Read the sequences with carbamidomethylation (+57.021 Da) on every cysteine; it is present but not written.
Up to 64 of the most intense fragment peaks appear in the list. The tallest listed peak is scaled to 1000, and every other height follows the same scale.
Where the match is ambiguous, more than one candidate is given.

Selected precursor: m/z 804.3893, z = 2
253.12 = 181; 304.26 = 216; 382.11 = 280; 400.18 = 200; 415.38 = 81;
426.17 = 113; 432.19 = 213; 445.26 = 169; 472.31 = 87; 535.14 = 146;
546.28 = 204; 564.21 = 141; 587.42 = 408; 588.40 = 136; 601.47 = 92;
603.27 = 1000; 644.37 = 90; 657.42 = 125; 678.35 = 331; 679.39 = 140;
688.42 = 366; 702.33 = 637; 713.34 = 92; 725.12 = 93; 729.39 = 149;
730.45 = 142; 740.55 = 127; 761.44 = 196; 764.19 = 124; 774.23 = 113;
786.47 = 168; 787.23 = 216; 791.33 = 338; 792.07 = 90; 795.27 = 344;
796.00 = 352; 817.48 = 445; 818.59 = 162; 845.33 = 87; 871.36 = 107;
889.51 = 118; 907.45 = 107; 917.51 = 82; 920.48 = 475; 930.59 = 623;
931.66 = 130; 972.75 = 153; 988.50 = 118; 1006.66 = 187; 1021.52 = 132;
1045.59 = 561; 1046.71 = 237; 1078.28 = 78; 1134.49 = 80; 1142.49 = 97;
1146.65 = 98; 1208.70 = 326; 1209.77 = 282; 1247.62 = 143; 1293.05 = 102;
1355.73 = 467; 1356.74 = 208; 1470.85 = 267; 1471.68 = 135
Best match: HDFYDIETPTLTR [99%]
Modifications: none | Precursor error: +0.8 ppm | Bond coverage: 8 of 12 | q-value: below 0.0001 | Residues the ladder does not order: P9-R13
Assigned peaks:
253.12	b2
382.11	b3-H2O
400.18	b3
472.31	y4-H2O
587.42	y5
588.40	y5 M+1
678.35	b5
679.39	b5 M+1
688.42	y6
791.33	b6
795.27	prec-H2O²⁺
817.48	y7
818.59	y7 M+1
920.48	b7
930.59	y8
931.66	y8 M+1
1021.52	b8
1045.59	y9
1046.71	y9 M+1
1208.70	y10
1209.77	y10 M+1
1355.73	y11
1356.74	y11 M+1
1470.85	y12
1471.68	y12 M+1

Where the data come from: Biological source: Cutibacterium granulosum DSM 20700. Digestion was done with trypsin. Fragmentation: CID; instrument: Orbitrap Fusion Lumos. Fragments were measured at unit resolution, so match them within 0.5 m/z.